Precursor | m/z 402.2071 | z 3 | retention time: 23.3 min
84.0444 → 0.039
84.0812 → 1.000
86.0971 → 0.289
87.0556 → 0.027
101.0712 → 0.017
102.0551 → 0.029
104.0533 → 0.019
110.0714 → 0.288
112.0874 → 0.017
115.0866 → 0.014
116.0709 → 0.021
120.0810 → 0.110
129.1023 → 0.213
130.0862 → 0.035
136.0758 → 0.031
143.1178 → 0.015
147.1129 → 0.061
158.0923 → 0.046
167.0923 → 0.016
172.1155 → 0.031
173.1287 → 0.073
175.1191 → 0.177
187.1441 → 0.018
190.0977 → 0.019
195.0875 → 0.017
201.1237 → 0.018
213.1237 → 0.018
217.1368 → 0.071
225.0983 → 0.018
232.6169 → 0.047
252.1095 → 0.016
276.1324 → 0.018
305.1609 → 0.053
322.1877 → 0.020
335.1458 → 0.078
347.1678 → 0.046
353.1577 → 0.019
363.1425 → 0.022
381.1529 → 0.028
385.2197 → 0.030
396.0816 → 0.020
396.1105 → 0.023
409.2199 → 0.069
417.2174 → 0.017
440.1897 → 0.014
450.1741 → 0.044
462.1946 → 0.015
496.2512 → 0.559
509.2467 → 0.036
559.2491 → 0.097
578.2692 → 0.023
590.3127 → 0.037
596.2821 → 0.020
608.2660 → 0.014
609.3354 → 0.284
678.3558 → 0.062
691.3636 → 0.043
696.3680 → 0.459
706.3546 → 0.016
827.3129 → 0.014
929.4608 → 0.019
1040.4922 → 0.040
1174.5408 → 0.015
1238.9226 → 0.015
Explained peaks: y1 +R (175.1191), y2 +F (322.1877), y3 +S (409.2199), y4 +S (496.2512), y5 +L (609.3354), y6 +S (696.3680), y7++ +H (417.2174), b5 (509.2467), b6 +S (596.2821), y1-NH3 (158.0923), y2-NH3 (305.1609), y6-H2O (678.3558), y9-H2O (929.4608), b6-H2O (578.2692), int. GH-CO (167.0923), int. SL-CO (173.1287), int. GH (195.0875), int. SL (201.1237), int. HS (225.0983), int. GGH (252.1095), int. EGGH (381.1529), immonium E-H2O (84.0444), immonium K-NH3 (84.0812), immonium L/I (86.0971), immonium E (102.0551), immonium H (110.0714), immonium R-NH3 (112.0874), immonium F (120.0810)
Leading candidate: KEGGHSLSSFR (almost certain, 99%)
Modified residues: none
Formula: C51H81N17O17
Calculated mass: 1203.5996 Da
Precursor error: -0.1 ppm
Share of listed intensity explained: 75%
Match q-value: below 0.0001
Neutral mass: 1203.599 Da
Residues whose order the peaks leave open: K1-G4

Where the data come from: Derived from Schistosoma mansoni. Conditions of this sample: material: esophageal fragment; time: adult, 45 days after mouse infection. Protease for the digest: trypsin.